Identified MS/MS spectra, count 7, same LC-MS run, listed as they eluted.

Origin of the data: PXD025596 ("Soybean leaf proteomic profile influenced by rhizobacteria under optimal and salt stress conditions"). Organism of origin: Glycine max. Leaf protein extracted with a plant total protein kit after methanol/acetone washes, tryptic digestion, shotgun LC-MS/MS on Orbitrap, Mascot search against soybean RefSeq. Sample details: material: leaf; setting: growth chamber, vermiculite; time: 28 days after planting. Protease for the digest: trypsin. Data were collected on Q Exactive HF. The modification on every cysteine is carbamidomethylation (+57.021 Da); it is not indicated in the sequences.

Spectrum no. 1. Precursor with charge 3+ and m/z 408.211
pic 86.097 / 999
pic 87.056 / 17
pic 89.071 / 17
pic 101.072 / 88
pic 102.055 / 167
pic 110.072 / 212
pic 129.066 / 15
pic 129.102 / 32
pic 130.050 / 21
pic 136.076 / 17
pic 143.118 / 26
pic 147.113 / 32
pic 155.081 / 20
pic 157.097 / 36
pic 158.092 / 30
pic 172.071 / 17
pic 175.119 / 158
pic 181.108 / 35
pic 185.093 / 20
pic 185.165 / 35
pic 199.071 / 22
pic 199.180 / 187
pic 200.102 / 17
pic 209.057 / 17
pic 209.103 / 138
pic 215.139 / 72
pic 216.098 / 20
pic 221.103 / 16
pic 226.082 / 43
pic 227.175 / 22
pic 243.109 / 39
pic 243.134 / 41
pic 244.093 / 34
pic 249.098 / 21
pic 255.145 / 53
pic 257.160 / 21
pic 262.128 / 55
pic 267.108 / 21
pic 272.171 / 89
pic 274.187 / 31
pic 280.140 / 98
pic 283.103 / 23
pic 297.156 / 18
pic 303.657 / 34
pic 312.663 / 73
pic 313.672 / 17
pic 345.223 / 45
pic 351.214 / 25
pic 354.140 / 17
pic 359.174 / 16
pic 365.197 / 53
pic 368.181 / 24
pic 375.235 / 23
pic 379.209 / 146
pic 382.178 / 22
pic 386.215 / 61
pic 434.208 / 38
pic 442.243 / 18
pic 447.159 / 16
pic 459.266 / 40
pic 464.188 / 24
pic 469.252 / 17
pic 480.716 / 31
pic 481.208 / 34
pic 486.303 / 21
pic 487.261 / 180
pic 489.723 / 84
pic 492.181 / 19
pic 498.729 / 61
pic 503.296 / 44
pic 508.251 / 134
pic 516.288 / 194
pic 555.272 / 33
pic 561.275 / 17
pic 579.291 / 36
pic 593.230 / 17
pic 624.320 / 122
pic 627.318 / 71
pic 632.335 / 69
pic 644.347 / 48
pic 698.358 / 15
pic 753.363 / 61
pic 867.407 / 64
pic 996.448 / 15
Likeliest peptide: IIENEHTNPR
Posterior probability: 99%
Not ruled out: n/a
Matched intensity: 59%
Explained peaks: 86.097 -> Imm-L/I; 87.056 -> Imm-N; 102.055 -> Imm-E; 110.072 -> Imm-H; 158.092 -> y1-NH3; 175.119 -> y1; 199.180 -> a2; 215.139 -> int IE-CO; 216.098 -> int TN; 226.082 -> int EN-H2O; 227.175 -> b2; 243.134 -> int IE; 244.093 -> int EN; 249.098 -> int EH-H2O; 255.145 -> y2-NH3; 267.108 -> int EH; 272.171 -> y2; 303.657 -> y5-H2O++; 312.663 -> y5++; 368.181 -> y6-H2O++; 386.215 -> y3; 434.208 -> y7++; 469.252 -> y4-H2O; 487.261 -> y4; 489.723 -> y8-H2O++; 498.729 -> y8++; 555.272 -> y9++; 624.320 -> y5; 753.363 -> y6; 867.407 -> y7; 996.448 -> y8

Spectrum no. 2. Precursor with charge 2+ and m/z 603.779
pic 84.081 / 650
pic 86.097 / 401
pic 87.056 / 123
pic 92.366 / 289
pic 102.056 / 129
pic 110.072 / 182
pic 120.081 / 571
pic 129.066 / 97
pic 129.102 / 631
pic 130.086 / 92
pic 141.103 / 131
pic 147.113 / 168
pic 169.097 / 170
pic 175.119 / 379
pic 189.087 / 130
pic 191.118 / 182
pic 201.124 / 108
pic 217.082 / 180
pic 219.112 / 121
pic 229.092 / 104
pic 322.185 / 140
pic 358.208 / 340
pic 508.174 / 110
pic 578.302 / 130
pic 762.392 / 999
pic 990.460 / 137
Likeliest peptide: SENNPSQQFR
Posterior probability: 99%
Not ruled out: n/a
Matched intensity: 44%
Explained peaks: 87.056 -> Imm-N; 102.056 -> Imm-E; 120.081 -> Imm-F; 175.119 -> y1; 189.087 -> a2; 217.082 -> b2; 322.185 -> y2; 578.302 -> y4; 762.392 -> y6; 990.460 -> y8

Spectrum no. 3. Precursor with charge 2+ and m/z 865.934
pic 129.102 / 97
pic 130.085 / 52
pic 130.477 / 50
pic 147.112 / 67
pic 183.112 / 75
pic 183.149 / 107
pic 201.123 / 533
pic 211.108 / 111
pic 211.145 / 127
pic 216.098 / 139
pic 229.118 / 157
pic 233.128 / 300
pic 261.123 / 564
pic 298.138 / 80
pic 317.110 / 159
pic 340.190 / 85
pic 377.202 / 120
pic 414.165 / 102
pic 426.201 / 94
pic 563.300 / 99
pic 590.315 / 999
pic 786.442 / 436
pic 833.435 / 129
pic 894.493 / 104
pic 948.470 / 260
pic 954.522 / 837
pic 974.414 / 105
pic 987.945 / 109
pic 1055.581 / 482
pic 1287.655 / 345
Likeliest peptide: DSNPYVTPAPVPASSTK
Posterior probability: 90%
Not ruled out: n/a
Matched intensity: 68%
Explained peaks: 129.102 -> y1-H2O; 130.085 -> y1-NH3; 147.112 -> y1; 183.112 -> int VT-H2O; 201.123 -> int VT; 233.128 -> int PY-CO; 261.123 -> int PY; 317.110 -> b3; 414.165 -> b4; 590.315 -> y6; 786.442 -> y8; 954.522 -> y10; 1055.581 -> y11

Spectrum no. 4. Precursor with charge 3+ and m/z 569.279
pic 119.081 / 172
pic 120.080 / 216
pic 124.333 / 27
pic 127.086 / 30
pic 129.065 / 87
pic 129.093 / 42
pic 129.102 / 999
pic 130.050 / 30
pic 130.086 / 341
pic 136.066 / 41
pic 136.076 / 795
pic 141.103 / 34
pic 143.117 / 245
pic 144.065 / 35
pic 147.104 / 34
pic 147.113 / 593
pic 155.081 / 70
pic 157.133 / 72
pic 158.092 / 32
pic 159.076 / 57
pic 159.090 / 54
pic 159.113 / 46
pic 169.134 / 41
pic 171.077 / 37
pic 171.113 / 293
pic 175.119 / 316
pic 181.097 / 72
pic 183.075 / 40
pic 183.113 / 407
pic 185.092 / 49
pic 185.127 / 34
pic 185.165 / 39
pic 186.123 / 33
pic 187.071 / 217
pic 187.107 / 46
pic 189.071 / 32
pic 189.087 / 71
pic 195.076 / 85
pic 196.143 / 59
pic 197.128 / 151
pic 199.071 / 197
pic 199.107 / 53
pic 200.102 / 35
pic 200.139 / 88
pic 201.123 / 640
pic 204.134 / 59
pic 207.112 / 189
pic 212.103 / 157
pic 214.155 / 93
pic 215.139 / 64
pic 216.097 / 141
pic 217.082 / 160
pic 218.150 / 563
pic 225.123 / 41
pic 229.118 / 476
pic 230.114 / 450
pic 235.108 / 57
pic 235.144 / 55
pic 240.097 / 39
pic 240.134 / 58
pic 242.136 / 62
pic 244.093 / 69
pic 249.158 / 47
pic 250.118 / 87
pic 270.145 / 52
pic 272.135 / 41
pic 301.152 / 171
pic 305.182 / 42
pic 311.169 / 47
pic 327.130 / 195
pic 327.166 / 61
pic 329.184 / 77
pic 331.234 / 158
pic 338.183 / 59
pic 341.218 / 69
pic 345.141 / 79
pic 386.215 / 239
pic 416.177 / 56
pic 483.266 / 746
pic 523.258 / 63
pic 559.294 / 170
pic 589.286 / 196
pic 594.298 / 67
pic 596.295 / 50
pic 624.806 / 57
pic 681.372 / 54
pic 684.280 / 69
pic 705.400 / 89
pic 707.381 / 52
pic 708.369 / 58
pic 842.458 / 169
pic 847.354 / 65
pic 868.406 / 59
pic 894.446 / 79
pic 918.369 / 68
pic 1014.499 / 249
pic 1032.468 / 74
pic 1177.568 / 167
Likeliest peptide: LDTQAYGDHTCIIAK
Posterior probability: 99%
Not ruled out: n/a
Matched intensity: 44%
Explained peaks: 129.102 -> y1-H2O; 130.086 -> y1-NH3; 136.076 -> Imm-Y; 147.113 -> y1; 200.139 -> y2-H2O; 201.123 -> a2; 218.150 -> y2; 229.118 -> b2; 301.152 -> int TQA; 327.130 -> int DTQ-H2O; 331.234 -> y3; 345.141 -> int DTQ; 416.177 -> int DTQA; 589.286 -> y10++; 624.806 -> y11++; 705.400 -> y6; 842.458 -> y7; 847.354 -> b8-NH3; 1014.499 -> y9; 1177.568 -> y10

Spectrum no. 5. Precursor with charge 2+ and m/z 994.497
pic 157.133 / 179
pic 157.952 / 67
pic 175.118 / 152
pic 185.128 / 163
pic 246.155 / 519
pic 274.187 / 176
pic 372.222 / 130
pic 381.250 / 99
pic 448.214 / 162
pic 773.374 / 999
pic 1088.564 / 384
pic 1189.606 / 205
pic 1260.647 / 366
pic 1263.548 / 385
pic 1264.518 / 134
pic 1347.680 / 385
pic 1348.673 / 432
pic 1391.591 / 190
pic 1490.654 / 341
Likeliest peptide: ILTAVVQGMNASEGNNDVR
Posterior probability: 90%
Not ruled out: n/a
Matched intensity: 18%
Explained peaks: 175.118 -> y1; 274.187 -> y2; 381.250 -> b4-H2O; 1391.591 -> y13; 1490.654 -> y14

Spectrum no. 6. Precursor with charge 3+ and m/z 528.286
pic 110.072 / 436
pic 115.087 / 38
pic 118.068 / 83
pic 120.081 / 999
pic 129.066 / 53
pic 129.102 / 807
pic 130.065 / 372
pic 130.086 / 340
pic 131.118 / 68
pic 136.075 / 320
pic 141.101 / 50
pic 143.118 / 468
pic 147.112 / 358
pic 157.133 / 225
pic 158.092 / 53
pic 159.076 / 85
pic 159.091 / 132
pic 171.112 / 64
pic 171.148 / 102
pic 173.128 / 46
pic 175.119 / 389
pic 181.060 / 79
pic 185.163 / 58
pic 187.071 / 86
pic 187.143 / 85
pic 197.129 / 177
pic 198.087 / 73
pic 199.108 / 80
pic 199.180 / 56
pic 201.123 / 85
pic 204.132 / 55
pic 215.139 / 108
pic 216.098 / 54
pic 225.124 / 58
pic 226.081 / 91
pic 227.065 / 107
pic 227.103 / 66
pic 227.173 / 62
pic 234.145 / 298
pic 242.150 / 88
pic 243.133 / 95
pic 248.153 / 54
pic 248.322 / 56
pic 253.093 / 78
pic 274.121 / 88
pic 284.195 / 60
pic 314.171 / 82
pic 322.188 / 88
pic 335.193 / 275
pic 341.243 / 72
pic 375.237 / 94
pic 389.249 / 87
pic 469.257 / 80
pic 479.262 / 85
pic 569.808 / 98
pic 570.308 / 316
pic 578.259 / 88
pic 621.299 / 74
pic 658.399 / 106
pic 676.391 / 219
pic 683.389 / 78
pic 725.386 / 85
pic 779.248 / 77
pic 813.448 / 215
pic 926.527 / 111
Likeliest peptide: QDALQTLHDLITSK
Posterior probability: 90%
Not ruled out: n/a
Matched intensity: 35%
Explained peaks: 110.072 -> Imm-H; 129.102 -> y1-H2O; 130.086 -> y1-NH3; 147.112 -> y1; 216.098 -> a2; 226.081 -> b2-H2O; 227.065 -> b2-NH3; 234.145 -> y2; 335.193 -> y3; 479.262 -> int LHDL; 569.808 -> y10-NH3++; 676.391 -> y6; 813.448 -> y7; 926.527 -> y8

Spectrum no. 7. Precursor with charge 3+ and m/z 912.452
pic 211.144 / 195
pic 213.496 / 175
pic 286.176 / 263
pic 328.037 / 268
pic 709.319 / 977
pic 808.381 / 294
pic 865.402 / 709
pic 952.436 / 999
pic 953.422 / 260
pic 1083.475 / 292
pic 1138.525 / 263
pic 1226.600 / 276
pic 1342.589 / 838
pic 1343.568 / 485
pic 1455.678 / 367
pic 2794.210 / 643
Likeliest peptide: LATPTFGDLNHLISATMSGVTCCLR
Posterior probability: 90%
Not ruled out: n/a
Matched intensity: 65%
Explained peaks: 286.176 -> b3; 709.319 -> y5; 808.381 -> y6; 865.402 -> y7; 952.436 -> y8; 1083.475 -> y9; 1342.589 -> y12; 1455.678 -> y13